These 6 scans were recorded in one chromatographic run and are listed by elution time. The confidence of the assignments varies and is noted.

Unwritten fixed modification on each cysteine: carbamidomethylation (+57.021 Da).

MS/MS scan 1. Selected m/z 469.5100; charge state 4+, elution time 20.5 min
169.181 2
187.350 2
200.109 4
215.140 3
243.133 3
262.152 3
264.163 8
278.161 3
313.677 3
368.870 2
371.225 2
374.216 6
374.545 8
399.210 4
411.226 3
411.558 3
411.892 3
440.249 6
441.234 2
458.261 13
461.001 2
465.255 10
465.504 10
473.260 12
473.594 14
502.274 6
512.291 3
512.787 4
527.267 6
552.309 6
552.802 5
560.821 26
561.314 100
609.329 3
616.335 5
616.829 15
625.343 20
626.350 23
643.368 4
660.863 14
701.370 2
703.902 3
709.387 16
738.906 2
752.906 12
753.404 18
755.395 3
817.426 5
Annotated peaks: b10^2+ 561.31 | y10^2+ 560.82 | b6 626.35 | b11^2+ 625.34 | y14^2+ iso1 753.40 | y13^2+ 709.39 | b11-NH3^2+ 616.83 | y13^3+ iso1 473.59 | y12^2+ 660.86 | b4 458.26 | y14^2+ 752.91 | y13^3+ 473.26 | precursor-NH3^4+ 465.26 | precursor-NH3^4+ iso1 465.50 | b10^3+ 374.55 | y10^3+ 374.22 | b10-H2O^2+ 552.31 | y5 527.27 | b4-H2O 440.25 | y14^3+ 502.27 | y15^2+ 817.43 | b10-NH3^2+ 552.80 | b11-H2O^2+ 616.34 | y3 399.21 | y3^2+ 200.11 | b5^2+ 278.16 | y9^2+ 512.29 | int LE-CO 215.14 | y2 262.15 | b6-NH3 609.33 | b6^2+ 313.68 | int LE 243.13 | int AQ[Deamidated]PL 411.23 | b7 755.40 | b4-NH3 441.23 | b14^2+ 738.91 | b3 371.23
Suggested sequence: KLESPAQ[Deamidated]PLRQVGAHSR
Reliability: 50%
Not ruled out: KLESPAQPLRQ[Deamidated]VGAHSR, 45%
The peaks do not settle the modification site.
Source protein: Uncharacterized protein (FEAC_03250, A0A0D8FXF9)
Organism: Ferrimicrobium acidiphilum
Neutral mass: 1874.011 Da

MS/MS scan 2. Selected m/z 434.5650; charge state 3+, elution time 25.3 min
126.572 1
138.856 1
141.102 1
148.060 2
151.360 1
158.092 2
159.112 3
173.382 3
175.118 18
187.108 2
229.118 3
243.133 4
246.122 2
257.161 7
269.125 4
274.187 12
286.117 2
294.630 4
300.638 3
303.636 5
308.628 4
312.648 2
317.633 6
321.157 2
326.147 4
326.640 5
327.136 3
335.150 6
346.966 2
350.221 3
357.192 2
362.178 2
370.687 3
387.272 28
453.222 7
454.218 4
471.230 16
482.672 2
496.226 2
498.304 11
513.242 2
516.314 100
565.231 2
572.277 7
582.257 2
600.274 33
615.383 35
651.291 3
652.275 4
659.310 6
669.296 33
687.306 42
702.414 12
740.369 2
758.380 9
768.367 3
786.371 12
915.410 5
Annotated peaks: y4 516.31 | b6 687.31 | y5 615.38 | b5 600.27 | b6-H2O 669.30 | y3 387.27 | y1 175.12 | b4 471.23 | y6 702.41 | y2 274.19 | b7 786.37 | y4-H2O 498.30 | a7 758.38 | y2-NH3 257.16 | b4-H2O 453.22 | a5 572.28 | b6-H2O^2+ 335.15 | a6 659.31 | b8 915.41 | b2-NH3 269.13 | int EL 243.13 | int VE 229.12 | int SV-CO 159.11 | b7-H2O 768.37 | b5^2+ 300.64 | b5-H2O 582.26 | int SV 187.11 | y1-NH3 158.09
Suggested sequence: ERANQ[Deamidated]SVELVR
Reliability: 99%
Source protein: DNA-directed RNA polymerase subunit beta' (rpoC, A0A0D8FX28)
Organism: Ferrimicrobium acidiphilum
Neutral mass: 1300.673 Da

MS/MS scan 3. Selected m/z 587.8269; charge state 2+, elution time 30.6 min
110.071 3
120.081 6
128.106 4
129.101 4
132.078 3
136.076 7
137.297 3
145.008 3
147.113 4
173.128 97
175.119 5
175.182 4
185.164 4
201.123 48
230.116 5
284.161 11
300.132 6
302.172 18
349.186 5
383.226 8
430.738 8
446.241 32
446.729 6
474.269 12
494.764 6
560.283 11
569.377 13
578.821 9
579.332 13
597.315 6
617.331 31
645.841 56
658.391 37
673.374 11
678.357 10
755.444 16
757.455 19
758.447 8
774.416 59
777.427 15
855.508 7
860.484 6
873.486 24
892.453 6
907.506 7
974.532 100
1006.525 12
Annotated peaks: y8 974.53 | a2 173.13 | y6 774.42 | b2 201.12 | y3 446.24 | y7 873.49 | b3 302.17 | b3-H2O 284.16 | y5 673.37 | y4 560.28 | precursor-H2O^2+ 578.82 | b4-H2O 383.23 | int PW[Oxidation] 300.13 | y2 349.19 | y1-H2O 129.10 | y1 147.11
Suggested sequence: TVTVTLNPW[Oxidation]K
Reliability: 75%
Neutral mass: 1173.639 Da

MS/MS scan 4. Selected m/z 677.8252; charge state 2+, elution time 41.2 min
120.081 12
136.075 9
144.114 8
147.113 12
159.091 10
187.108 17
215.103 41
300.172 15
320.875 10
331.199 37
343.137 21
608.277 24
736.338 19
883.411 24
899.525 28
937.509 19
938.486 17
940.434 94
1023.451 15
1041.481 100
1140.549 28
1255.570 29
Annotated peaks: y8 1041.48 | y7 940.43 | b2 215.10 | y10 1255.57 | y9 1140.55 | y6 883.41 | y4 608.28 | y5 736.34 | a2 187.11 | immonium F 120.08 | y1 147.11 | immonium W 159.09
Suggested sequence: VDVTGFQW[Dioxidation]GWK
Reliability: 45%
Not ruled out: VDVTGFQWGW[Dioxidation]K, 45%
The peaks do not settle the modification site.
Source protein: Cytochrome c oxidase subunit 2 (ctaC1, A0A0D8FYN9)
Organism: Ferrimicrobium acidiphilum
Neutral mass: 1353.636 Da

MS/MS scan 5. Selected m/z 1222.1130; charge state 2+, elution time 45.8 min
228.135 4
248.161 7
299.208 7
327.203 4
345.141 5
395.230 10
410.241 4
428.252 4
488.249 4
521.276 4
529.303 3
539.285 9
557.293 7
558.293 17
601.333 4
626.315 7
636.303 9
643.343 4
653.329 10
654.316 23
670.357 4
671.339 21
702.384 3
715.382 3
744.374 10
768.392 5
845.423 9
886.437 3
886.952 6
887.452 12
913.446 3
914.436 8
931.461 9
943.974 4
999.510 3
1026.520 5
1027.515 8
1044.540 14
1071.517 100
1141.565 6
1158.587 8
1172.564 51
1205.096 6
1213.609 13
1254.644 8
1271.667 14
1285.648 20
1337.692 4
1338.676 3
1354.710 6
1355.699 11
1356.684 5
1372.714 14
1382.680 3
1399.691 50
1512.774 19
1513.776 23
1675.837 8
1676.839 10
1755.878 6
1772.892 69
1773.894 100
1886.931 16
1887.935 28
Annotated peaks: y8 1071.52 | y14 iso1 1773.89 | y14 1772.89 | y9 1172.56 | y11 1399.69 | y15 iso1 1887.94 | b7-NH3 654.32 | y12 iso1 1513.78 | b7 671.34 | y10 1285.65 | y12 1512.77 | y4 558.29 | y15 1886.93 | b10 1044.54 | b13 1372.71 | b12 1271.67 | precursor-NH3^2+ 1213.61 | y14^2+ iso1 887.45 | b13-NH3 1355.70 | y13 iso1 1676.84 | b7-H2O 653.33 | y3 395.23 | y5 744.37 | y6 845.42 | b6-H2O 539.29 | b9 931.46 | b10-NH3 1027.52 | b9-NH3 914.44 | b12-NH3 1254.64 | b11 1158.59 | y13 1675.84 | a4 299.21 | b6 557.29 | y2 248.16 | y14-NH3 1755.88 | b11-NH3 1141.57 | y14^2+ 886.95 | b13-H2O 1354.71 | int TQ[Deamidated]N 345.14 | b10-H2O 1026.52 | b8 768.39 | int NPYL 488.25 | b3 228.14 | int PYLNL 601.33 | a7 643.34 | b5 428.25 | b4 327.20 | b5-H2O 410.24 | y15^2+ 943.97 | a6 529.30 | int PYLNLT 702.38 | b9-H2O 913.45
Suggested sequence: LGGVTQ[Deamidated]NPYLNLTPETWYFTK
Reliability: 99%
Source protein: Periplasmic oligopeptide-binding protein (oppA, A0A0D8FXN5)
Organism: Ferrimicrobium acidiphilum
Neutral mass: 2442.211 Da

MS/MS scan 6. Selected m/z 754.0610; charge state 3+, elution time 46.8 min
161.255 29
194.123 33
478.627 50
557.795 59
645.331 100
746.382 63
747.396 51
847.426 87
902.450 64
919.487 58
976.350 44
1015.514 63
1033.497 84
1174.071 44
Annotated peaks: y6 645.33 | y8 847.43 | y10 1033.50 | b9 902.45 | y7 746.38
Suggested sequence: SSGEVTEVLLVIDATTGQN[Deamidated]GLR
Reliability: 70%
Not ruled out: SSGEVTEVLLVIDATTGQ[Deamidated]NGLR, 15%
The peaks do not settle the modification site.
Source protein: Signal recognition particle receptor FtsY (ftsY, A0A0D8FW63)
Organism: Ferrimicrobium acidiphilum
Neutral mass: 2259.161 Da

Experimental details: Biological source: Ferrimicrobium acidiphilum DSM 19497. Sample conditions: strain: DSM 19497; material: cells. Digested with trypsin. Mass spectrometer: Orbitrap Fusion. Fragmentation method: HCD.